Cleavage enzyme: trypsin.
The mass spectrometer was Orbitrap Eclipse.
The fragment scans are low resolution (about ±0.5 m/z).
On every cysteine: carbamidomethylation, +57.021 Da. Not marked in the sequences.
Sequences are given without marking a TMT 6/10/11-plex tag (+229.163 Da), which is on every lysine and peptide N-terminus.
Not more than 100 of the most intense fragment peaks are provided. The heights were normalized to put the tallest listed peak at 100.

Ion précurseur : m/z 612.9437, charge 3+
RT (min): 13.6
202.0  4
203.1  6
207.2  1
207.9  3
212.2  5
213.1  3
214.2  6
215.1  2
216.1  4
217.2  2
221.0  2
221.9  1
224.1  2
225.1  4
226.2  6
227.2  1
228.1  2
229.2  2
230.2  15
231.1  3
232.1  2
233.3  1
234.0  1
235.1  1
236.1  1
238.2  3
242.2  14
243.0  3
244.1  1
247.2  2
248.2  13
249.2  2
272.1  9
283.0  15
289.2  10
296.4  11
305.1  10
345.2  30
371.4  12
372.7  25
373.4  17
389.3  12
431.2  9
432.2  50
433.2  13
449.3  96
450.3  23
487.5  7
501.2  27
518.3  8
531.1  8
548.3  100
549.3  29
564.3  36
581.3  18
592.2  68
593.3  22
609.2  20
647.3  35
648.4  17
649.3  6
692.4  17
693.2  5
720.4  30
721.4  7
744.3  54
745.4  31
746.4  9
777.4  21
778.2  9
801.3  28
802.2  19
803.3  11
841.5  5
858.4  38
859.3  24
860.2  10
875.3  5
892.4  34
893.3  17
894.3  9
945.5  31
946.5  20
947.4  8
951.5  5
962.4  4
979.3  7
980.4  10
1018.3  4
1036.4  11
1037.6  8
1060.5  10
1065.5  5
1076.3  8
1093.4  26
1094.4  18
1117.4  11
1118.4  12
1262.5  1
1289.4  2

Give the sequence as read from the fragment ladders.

The neutral mass is 1835.809 Da for the 3+ precursor at m/z 612.9437.

y series from the C-terminal end, starting value H2O + H+ (19.018):
y2 289.2: +270.2 = a gap, perhaps N + R
y3 449.3: +160.1 = C(+57.02)
y4 548.3: +99.0 = V
y5 647.3: +99.0 = V
y6 744.3: +97.0 = P
y7 801.3: +57.0 = G
y8 858.4: +57.1 = G
y9 945.5: +87.1 = S
y10 1060.5: +115.0 = D
y11 1117.4: +56.9 = G
Taking the last y ion from MH+ leaves 719.4 = a stretch of undetermined residues

The b ladder begins at 1.007 (a proton) and is read from the N-terminus:
b1 345.2: +344.2 = D with the terminal +229.16
b2 432.2: +87.0 = S
b3 592.2: +160.0 = C(+57.02)
b4 720.4: +128.2 = Q
b5 777.4: +57.0 = G
b6 892.4: +115.0 = D
b7 979.3: +86.9 = S
b8 1036.4: +57.1 = G
b9 1093.4: +57.0 = G

Sequence with mass gaps: DSCQGDSGGPVVC{270.2}.

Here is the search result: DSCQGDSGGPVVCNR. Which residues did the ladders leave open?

- NR: calculated 270.144, observed 270.2
Peptide mass: 1835.809 Da (calculated).

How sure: 0.99
Assignments:
mz,ion
289.2,y2
449.3,y3
225.1,y3^2
548.3,y4
647.3,y5
744.3,y6
372.7,y6^2
801.3,y7
858.4,y8
945.5,y9
1060.5,y10
1117.4,y11
345.2,b1
432.2,b2
592.2,b3
720.4,b4
777.4,b5
892.4,b6
979.3,b7
1036.4,b8
1093.4,b9
272.1,y2-NH3
431.2,y3-H2O
875.3,b6-NH3
962.4,b7-NH3
564.3,a3
433.2,b2 13C
450.3,y3 13C
549.3,y4 13C
593.3,b3 13C
648.4,y5 13C
721.4,b4 13C
745.4,y6 13C
859.3,y8 13C
893.3,b6 13C
946.5,y9 13C
1037.6,b8 13C
1094.4,b9 13C